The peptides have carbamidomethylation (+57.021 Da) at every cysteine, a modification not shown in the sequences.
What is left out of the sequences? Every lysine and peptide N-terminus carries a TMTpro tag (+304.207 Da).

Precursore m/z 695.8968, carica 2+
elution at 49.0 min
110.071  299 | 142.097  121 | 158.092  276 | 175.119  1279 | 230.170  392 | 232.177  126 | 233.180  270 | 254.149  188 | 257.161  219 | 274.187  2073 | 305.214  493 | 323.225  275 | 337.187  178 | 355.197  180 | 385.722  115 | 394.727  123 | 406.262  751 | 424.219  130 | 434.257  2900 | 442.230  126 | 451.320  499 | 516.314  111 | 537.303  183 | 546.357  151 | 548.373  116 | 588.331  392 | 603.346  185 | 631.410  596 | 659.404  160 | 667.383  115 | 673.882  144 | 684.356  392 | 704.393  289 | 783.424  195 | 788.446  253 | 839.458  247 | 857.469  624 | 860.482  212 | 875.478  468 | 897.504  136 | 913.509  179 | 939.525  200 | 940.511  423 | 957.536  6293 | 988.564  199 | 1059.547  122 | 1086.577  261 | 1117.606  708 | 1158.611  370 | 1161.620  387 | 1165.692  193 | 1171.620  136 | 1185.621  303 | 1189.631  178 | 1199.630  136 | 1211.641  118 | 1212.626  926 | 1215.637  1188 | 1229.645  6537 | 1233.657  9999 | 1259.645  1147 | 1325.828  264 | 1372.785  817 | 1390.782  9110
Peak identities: 175.119 is y1 +R, 274.187 is y2 +V, 516.314 is y4 +IE, 603.346 is y5 +S, 704.393 is y6 +T, 860.482 is y8 +GV, 957.536 is y9 +P, 434.257 is b1 +E, 588.331 is b3 +PG, 788.446 is b5 +VT, 875.478 is b6 +S, 988.564 is b7 +I, 1117.606 is b8 +E, 158.092 is y1-NH3, 257.161 is y2-NH3, 939.525 is y9-H2O, 940.511 is y9-NH3, 857.469 is b6-H2O, 406.262 is a1, 1390.782 is parent, 254.149 is internal-PGV, 355.197 is internal-PGVT, 442.230 is internal-PGVTS, 305.214 is intact tag
Match: EPGVTSIEVR [0.99]
Molecular formula: C54[13C]7H104N14[15N]2O20; Mass error: +0.2 ppm; Backbone bonds with an ion: 9 of 9; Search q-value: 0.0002; Measured neutral mass: 1389.779 Da

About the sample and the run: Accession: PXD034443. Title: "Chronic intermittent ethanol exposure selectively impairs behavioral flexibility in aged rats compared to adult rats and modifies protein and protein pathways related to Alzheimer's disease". Sample source (organism): Rattus norvegicus. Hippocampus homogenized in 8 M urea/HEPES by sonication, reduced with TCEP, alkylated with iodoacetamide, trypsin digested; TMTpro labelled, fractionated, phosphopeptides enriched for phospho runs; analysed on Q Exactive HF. Conditions of this sample: material: hippocampus; time: aged (70 weeks old at start); tmt mix: ethanol gavage and water gavage rats; fraction: 14. Proteins were proteolysed with trypsin. Data acquired on Q Exactive HF.